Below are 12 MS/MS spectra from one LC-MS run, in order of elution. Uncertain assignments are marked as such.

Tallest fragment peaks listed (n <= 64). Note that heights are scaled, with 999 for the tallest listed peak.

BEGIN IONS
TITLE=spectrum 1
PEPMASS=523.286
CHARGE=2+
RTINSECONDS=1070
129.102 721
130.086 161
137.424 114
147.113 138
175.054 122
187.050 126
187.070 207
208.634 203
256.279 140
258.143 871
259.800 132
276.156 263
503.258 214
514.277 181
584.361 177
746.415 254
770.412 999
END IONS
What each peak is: 147.113 -> y1 +K; 276.156 -> y2 +E; 746.415 -> y6; 187.070 -> b2 +GE; 770.412 -> b7; 129.102 -> y1-H2O; 130.086 -> y1-NH3; 258.143 -> y2-H2O; 514.277 -> precursor-H2O^2+
Potential peptides:
  GEIARKDEK: highly likely, 85%
  none of these: less likely, 15%
Explained intensity: 76%

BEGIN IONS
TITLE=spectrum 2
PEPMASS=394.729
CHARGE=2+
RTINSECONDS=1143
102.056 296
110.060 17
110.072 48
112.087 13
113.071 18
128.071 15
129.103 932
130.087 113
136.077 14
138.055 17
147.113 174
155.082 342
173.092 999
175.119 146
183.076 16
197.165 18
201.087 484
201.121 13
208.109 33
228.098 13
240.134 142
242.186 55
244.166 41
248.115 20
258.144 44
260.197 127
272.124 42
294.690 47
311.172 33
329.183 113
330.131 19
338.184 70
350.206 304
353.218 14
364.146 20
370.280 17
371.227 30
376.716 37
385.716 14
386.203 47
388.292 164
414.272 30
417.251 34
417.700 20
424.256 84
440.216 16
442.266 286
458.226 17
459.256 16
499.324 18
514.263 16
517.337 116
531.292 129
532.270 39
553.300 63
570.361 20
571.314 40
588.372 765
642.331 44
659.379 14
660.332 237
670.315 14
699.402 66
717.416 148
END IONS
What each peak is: 147.113 -> y1 +K; 260.197 -> y2 +I; 388.292 -> y3 +K; 517.337 -> y4 +E; 588.372 -> y5 +A; 294.690 -> y5^2+; 717.416 -> y6 +E; 201.087 -> b2 +AE; 272.124 -> b3 +A; 129.103 -> y1-H2O; 130.087 -> y1-NH3; 242.186 -> y2-H2O; 370.280 -> y3-H2O; 499.324 -> y4-H2O; 570.361 -> y5-H2O; 699.402 -> y6-H2O; 350.206 -> y6-H2O^2+; 183.076 -> b2-H2O; 173.092 -> a2; 240.134 -> int(EK-H2O); 258.144 -> int(EK); 311.172 -> int(AEK-H2O); 329.183 -> int(AEK); 330.131 -> int(EAE); 353.218 -> int(EKI-H2O); 371.227 -> int(EKI); 442.266 -> int(AEKI); 458.226 -> int(EAEK); 102.056 -> E immonium
Potential peptides:
  AEAEKIK: almost certain, 99%
Explained intensity: 76%
Organism: Homo sapiens

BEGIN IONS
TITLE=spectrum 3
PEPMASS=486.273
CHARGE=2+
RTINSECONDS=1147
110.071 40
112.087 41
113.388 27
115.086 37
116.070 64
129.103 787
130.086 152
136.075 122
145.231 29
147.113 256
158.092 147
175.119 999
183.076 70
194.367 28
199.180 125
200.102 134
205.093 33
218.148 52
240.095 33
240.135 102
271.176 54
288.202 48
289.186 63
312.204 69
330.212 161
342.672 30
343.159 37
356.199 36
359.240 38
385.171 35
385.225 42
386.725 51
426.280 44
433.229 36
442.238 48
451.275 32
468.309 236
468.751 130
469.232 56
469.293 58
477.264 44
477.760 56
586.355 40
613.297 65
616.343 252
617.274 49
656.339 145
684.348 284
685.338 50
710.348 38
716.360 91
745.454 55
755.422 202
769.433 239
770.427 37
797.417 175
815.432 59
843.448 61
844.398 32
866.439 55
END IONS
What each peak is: 175.119 -> y1 +R; 288.202 -> y2 +I; 359.240 -> y3 +A; 616.343 -> y5 +EQ; 386.725 -> y6^2+ +R; 200.102 -> b2 +AQ; 356.199 -> b3 +R; 613.297 -> b5 +EQ; 684.348 -> b6 +A; 342.672 -> b6^2+; 797.417 -> b7 +I; 158.092 -> y1-NH3; 271.176 -> y2-NH3; 755.422 -> y6-NH3; 442.238 -> y7-NH3^2+; 183.076 -> b2-NH3; 769.433 -> a7; 477.264 -> precursor-H2O^2+; 477.760 -> precursor-NH3^2+; 112.087 -> R-NH3 immonium
Potential peptides:
  AQREQAIR: highly likely, 95%
Explained intensity: 46%
Organism: Homo sapiens

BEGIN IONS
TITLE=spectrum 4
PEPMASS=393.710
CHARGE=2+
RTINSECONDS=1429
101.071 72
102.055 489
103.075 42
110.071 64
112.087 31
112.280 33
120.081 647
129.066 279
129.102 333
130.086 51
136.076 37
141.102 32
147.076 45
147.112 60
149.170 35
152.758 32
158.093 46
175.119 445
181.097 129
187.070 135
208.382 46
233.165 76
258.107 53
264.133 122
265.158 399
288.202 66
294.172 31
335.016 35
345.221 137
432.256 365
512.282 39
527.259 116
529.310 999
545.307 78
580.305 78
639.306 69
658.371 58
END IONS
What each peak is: 175.119 -> y1 +R; 288.202 -> y2 +L; 345.221 -> y3 +G; 432.256 -> y4 +S; 529.310 -> y5 +P; 265.158 -> y5^2+; 129.066 -> b2 +AG; 258.107 -> b3 +E; 158.093 -> y1-NH3; 512.282 -> y5-NH3; 101.071 -> a2; 187.070 -> int(GE); 102.055 -> E immonium; 112.087 -> R-NH3 immonium
Potential peptides:
  AGEPSGLR: almost certain, 99%
Explained intensity: 61%
Organism: Homo sapiens

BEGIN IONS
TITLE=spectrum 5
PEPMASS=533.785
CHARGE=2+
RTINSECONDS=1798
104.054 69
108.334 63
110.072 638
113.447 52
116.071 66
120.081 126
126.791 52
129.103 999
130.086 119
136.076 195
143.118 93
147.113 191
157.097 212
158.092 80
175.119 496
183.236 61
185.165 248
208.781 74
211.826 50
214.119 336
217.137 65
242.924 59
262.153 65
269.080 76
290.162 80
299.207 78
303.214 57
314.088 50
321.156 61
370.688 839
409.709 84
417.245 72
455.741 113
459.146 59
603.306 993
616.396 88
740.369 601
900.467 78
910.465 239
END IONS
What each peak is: 175.119 -> y1 +R; 417.245 -> y3 +LE; 603.306 -> y5 +GE; 740.369 -> y6 +H; 370.688 -> y6^2+; 455.741 -> y8^2+ +GL; 157.097 -> b2 +GV; 214.119 -> b3 +G; 158.092 -> y1-NH3; 129.103 -> a2; 110.072 -> H immonium
Potential peptides:
  GVGLHGELER: almost certain, 99%
Explained intensity: 67%
Organism: Homo sapiens

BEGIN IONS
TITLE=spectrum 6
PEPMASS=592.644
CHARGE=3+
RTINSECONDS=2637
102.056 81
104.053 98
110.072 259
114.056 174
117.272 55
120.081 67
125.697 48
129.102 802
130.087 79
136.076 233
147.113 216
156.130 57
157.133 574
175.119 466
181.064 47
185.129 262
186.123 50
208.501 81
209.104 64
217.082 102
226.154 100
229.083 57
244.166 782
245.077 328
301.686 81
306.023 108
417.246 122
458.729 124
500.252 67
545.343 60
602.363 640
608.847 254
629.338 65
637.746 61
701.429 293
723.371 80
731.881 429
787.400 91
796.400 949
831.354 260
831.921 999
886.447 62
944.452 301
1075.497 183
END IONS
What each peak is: 175.119 -> y1 +R; 417.246 -> y3 +LE; 545.343 -> y4 +K; 602.363 -> y5 +G; 301.686 -> y5^2+; 701.429 -> y6 +V; 608.847 -> y10^2+; 731.881 -> y12^2+ +MD; 796.400 -> y13^2+ +E; 831.921 -> y14^2+ +A; 185.129 -> b2 +LA; 944.452 -> b8; 1075.497 -> b9 +M; 723.371 -> y12-NH3^2+; 787.400 -> y13-H2O^2+; 157.133 -> a2; 186.123 -> int(GK); 102.056 -> E immonium; 104.053 -> M immonium
Potential peptides:
  LAEMDRDLMVGKLER: almost certain, 99%
Explained intensity: 58%
Organism: Homo sapiens

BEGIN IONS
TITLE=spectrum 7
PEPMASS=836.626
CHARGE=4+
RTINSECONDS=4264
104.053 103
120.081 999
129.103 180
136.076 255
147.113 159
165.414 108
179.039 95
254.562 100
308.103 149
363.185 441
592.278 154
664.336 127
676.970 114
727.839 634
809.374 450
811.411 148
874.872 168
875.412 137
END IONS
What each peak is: 147.113 -> y1 +K; 363.185 -> y3 +SE; 811.411 -> y7; 592.278 -> b11^2+; 727.839 -> b14^2+ +VGD; 809.374 -> b15^2+ +Y; 129.103 -> y1-H2O; 308.103 -> int(FC[+57.0215]); 104.053 -> M immonium; 120.081 -> F immonium; 136.076 -> Y immonium
Potential peptides:
  KSDGVHTVETEVGDYMFC[+57.0215]FDNTFSTISEK: about even, 60%
  none of these: about even, 40%

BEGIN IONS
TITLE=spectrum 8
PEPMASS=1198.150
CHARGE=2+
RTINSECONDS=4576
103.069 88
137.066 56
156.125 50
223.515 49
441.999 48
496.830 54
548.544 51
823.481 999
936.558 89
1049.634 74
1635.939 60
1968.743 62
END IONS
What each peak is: 823.481 -> y9; 936.558 -> y10 +I; 1049.634 -> y11 +L; 1635.939 -> y17
Potential peptides:
  GGC[+57.0215]LMLQDTGISLLIPPGAVAVGR: about even, 60%
  none of these: about even, 40%

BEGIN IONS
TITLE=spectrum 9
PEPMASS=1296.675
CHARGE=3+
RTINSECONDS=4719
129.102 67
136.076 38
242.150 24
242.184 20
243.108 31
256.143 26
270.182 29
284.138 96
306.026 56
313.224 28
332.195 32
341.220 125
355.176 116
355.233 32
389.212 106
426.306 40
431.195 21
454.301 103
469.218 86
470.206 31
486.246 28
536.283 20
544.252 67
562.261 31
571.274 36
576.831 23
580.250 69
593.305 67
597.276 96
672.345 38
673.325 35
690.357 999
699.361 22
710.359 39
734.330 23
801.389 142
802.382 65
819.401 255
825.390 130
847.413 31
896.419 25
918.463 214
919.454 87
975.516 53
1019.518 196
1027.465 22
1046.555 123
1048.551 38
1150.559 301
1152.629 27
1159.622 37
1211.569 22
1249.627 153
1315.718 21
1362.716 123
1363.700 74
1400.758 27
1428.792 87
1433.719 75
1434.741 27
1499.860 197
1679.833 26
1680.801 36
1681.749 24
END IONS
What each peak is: 332.195 -> y3 +GQK; 389.212 -> y4 +G; 536.283 -> y5 +F; 593.305 -> y6 +G; 690.357 -> y7 +P; 819.401 -> y8 +E; 918.463 -> y9 +V; 1019.518 -> y10 +T; 1150.559 -> y11 +M; 1249.627 -> y12 +V; 1362.716 -> y13 +L; 1433.719 -> y14 +A; 1679.833 -> y16 +DM; 270.182 -> b3 +VGL; 341.220 -> b4 +A; 454.301 -> b5 +I; 576.831 -> b12^2+; 1315.718 -> b13 +Y; 1428.792 -> b14 +L; 1499.860 -> b15 +A; 1048.551 -> b20^2+; 673.325 -> y7-NH3; 801.389 -> y8-H2O; 802.382 -> y8-NH3; 975.516 -> b19-H2O^2+; 129.102 -> a2; 242.184 -> a3; 313.224 -> a4; 426.306 -> a5; 242.150 -> int(QI); 243.108 -> int(NQ); 256.143 -> int(PW-CO); 284.138 -> int(PW); 355.176 -> int(APW); 355.233 -> int(GLAI); 431.195 -> int(IDMA); 469.218 -> int(PWAN); 544.252 -> int(PGFGGQ); 571.274 -> int(PGTSVE); 597.276 -> int(PWANQ); 710.359 -> int(PWANQI); 136.076 -> Y immonium
Potential peptides:
  VGLAIKPGTSVEYLAPWANQIDMALVMTVEPGFGGQK: almost certain, 99%
Explained intensity: 81%
Organism: Homo sapiens

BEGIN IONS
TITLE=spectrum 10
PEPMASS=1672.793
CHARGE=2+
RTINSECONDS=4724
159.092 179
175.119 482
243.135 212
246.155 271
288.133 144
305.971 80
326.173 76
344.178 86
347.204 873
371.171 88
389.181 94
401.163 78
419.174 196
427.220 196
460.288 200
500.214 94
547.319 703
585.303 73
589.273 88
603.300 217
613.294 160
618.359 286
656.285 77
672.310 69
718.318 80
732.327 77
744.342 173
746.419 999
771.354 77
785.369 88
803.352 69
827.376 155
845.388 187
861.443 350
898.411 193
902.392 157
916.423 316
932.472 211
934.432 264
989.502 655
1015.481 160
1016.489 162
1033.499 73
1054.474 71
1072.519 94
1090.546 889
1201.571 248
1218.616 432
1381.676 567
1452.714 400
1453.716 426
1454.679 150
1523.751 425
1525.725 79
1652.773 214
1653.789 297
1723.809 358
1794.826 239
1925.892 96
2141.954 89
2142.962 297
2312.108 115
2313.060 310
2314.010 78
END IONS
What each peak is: 175.119 -> y1 +R; 246.155 -> y2 +A; 347.204 -> y3 +T; 460.288 -> y4 +I; 547.319 -> y5 +S; 618.359 -> y6 +A; 746.419 -> y7 +Q; 861.443 -> y8 +D; 932.472 -> y9 +A; 989.502 -> y10 +G; 1090.546 -> y11 +T; 1218.616 -> y12 +Q; 1381.676 -> y13 +Y; 1452.714 -> y14 +A; 1523.751 -> y15 +A; 1652.773 -> y16 +E; 1723.809 -> y17 +A; 1925.892 -> y19 +MA; 2141.954 -> y21 +SE; 2312.108 -> y23 +GL; 243.135 -> b2 +LE; 344.178 -> b3 +T; 934.432 -> b8; 1033.499 -> b9 +V; 1201.571 -> y12-NH3; 326.173 -> b3-H2O; 427.220 -> b4-H2O; 613.294 -> b5-H2O; 744.342 -> b6-H2O; 845.388 -> b7-H2O; 916.423 -> b8-H2O; 1015.481 -> b9-H2O; 1072.519 -> b10-H2O; 288.133 -> int(TW); 371.171 -> int(TTW-H2O); 389.181 -> int(TTW); 401.163 -> int(TWM-H2O); 419.174 -> int(TWM); 159.092 -> W immonium; 1016.489 -> b9-H2O 13C; 1453.716 -> y14 13C; 1653.789 -> y16 13C
Potential peptides:
  LETTWMTAVGLSEMAAEAAYQTGADQASITAR: highly likely, 95%
Explained intensity: 82%
Organism: Homo sapiens

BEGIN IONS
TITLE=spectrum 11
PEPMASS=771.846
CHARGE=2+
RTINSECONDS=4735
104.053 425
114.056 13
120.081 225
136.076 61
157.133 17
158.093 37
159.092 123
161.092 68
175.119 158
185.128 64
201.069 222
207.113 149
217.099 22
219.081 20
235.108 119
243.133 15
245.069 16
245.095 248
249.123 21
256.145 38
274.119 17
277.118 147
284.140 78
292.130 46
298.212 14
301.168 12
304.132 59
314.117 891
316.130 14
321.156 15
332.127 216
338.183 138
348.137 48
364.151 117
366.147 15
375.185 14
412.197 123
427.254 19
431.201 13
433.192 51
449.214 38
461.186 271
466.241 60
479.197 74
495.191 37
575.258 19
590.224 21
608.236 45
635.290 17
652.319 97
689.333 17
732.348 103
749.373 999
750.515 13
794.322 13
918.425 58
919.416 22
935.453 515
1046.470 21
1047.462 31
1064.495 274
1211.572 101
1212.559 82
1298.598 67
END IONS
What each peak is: 175.119 -> y1 +R; 338.183 -> y2 +Y; 466.241 -> y3 +Q; 652.319 -> y4 +W; 749.373 -> y5 +P; 935.453 -> y6 +W; 1064.495 -> y7 +E; 1211.572 -> y8 +F; 1298.598 -> y9 +S; 114.056 -> b1 +[+42.0106]-A; 245.095 -> b2 +M; 332.127 -> b3 +S; 479.197 -> b4 +F; 608.236 -> b5 +E; 794.322 -> b6 +W; 158.093 -> y1-NH3; 321.156 -> y2-NH3; 449.214 -> y3-NH3; 635.290 -> y4-NH3; 732.348 -> y5-NH3; 918.425 -> y6-NH3; 1047.462 -> y7-NH3; 314.117 -> b3-H2O; 461.186 -> b4-H2O; 590.224 -> b5-H2O; 217.099 -> a2; 304.132 -> a3; 201.069 -> int(MS-H2O); 207.113 -> int(SF-CO); 219.081 -> int(MS); 235.108 -> int(SF); 249.123 -> int(FE-CO); 256.145 -> int(WP-CO); 277.118 -> int(FE); 284.140 -> int(WP); 292.130 -> int(QY); 316.130 -> int(EW); 348.137 -> int(MSF-H2O); 364.151 -> int(SFE); 366.147 -> int(MSF); 412.197 -> int(PWQ); 495.191 -> int(MSFE); 575.258 -> int(PWQY); 104.053 -> M immonium; 120.081 -> F immonium; 136.076 -> Y immonium; 159.092 -> W immonium
Potential peptides:
  [+42.0106]-AMSFEWPWQYR: almost certain, 99%
Explained intensity: 93%
Organism: Homo sapiens

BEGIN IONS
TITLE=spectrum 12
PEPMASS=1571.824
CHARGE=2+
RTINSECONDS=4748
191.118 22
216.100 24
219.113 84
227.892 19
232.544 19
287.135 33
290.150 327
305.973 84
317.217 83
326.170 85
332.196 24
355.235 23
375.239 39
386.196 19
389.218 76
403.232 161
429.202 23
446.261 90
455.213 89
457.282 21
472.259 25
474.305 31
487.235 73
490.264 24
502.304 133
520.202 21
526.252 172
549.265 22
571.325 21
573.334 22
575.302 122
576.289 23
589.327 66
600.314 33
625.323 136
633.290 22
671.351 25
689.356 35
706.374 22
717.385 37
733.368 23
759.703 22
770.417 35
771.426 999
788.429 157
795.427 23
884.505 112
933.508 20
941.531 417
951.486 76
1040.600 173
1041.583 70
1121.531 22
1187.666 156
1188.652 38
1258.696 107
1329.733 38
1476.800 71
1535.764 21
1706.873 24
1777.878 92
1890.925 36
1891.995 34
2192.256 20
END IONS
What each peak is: 317.217 -> y3 +AVK; 446.261 -> y4 +E; 575.302 -> y5 +E; 771.426 -> y7 +PV; 884.505 -> y8 +L; 941.531 -> y9 +G; 1040.600 -> y10 +V; 1187.666 -> y11 +F; 1258.696 -> y12 +A; 1329.733 -> y13 +A; 1476.800 -> y14 +F; 1706.873 -> y16 +DD; 1777.878 -> y17 +A; 219.113 -> b2 +AF; 290.150 -> b3 +A; 403.232 -> b4 +L; 502.304 -> b5 +V; 589.327 -> b6 +S; 717.385 -> b7 +Q; 788.429 -> b8 +A; 951.486 -> b9 +Y; 571.325 -> b6-H2O; 770.417 -> b8-H2O; 191.118 -> a2; 375.239 -> a4; 474.305 -> a5; 287.135 -> int(SQA); 326.170 -> int(PVE); 332.196 -> int(FAL); 389.218 -> int(AAFV); 455.213 -> int(PVEE); 526.252 -> int(PVEEA)
Potential peptides:
  AFALVSQAYTSIIADDFAAFVGLPVEEAVK: almost certain, 99%
Explained intensity: 80%
Organism: Homo sapiens

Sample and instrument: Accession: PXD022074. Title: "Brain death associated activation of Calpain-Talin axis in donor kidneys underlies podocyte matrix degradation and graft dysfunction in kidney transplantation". The sample derives from Homo sapiens. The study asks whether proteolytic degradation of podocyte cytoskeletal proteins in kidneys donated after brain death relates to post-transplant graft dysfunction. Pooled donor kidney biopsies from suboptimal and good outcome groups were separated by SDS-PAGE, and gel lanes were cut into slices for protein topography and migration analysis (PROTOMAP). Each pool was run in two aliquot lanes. The sample: run type: fraction series; material: kidney cortex biopsy, pooled; fraction: gel slice 20. Protein cleavage by trypsin. Instrument of acquisition: Q Exactive HF.